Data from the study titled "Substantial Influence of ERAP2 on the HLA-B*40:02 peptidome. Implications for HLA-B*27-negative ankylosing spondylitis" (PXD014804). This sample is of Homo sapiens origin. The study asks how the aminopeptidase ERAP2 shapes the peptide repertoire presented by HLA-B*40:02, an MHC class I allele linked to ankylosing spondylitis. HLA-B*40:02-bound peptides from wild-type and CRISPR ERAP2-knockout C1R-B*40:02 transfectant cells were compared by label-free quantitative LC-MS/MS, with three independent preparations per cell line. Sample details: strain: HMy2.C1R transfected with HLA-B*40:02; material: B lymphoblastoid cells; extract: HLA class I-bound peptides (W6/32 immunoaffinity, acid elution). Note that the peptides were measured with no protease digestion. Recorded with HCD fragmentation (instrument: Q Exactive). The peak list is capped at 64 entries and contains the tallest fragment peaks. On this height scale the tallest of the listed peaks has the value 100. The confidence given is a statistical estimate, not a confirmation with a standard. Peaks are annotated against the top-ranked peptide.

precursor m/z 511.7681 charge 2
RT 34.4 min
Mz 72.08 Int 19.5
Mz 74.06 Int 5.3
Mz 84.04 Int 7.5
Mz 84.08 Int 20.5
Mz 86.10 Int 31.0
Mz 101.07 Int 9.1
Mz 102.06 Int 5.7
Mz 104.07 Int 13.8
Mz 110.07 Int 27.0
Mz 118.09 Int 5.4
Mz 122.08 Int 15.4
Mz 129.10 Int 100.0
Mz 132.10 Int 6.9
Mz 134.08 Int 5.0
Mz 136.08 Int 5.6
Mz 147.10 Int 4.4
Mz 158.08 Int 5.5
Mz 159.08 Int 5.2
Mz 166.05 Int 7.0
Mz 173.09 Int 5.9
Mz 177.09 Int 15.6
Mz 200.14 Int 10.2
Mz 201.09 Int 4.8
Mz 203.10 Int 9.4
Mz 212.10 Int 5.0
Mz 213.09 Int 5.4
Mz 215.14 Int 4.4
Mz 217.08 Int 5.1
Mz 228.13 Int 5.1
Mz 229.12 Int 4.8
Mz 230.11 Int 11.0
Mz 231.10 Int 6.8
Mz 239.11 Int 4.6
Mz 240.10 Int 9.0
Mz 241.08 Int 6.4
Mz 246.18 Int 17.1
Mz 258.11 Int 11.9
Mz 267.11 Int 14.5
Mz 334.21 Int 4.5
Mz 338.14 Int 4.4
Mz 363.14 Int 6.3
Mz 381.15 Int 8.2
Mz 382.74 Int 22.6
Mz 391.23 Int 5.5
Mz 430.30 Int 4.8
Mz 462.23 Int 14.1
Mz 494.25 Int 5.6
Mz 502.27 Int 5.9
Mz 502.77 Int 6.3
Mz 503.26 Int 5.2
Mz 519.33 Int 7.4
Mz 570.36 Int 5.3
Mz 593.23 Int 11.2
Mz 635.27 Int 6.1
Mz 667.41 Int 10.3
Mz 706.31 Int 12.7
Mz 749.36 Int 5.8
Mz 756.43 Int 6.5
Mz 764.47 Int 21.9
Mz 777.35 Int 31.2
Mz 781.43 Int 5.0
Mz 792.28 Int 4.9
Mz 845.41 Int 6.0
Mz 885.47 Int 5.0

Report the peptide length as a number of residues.
9 amino acid residues.

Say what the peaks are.
y1 = 118.09, y2 = 246.18, y4 = 430.30, y7 = 756.43, y8 = 885.47, b2 = 267.11, b3 = 381.15, b5 = 593.23, b6 = 706.31, b7 = 777.35, b3-H2O = 363.14, a2 = 239.11, a7 = 749.36, immonium V = 72.08, immonium E-H2O = 84.04, immonium K-NH3 = 84.08, immonium L/I = 86.10, immonium E = 102.06, immonium H = 110.07

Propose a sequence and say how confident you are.
HENPDLAKV (confidence 0.99)

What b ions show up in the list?
b2, b3, b5, b6 and b7.

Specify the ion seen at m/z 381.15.
For m/z 381.15, the assignment is b3: the first 3 residues (HEN), charge 1+.

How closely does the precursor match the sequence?
Since the calculated m/z is 511.7669, the error works out to +2.3 ppm.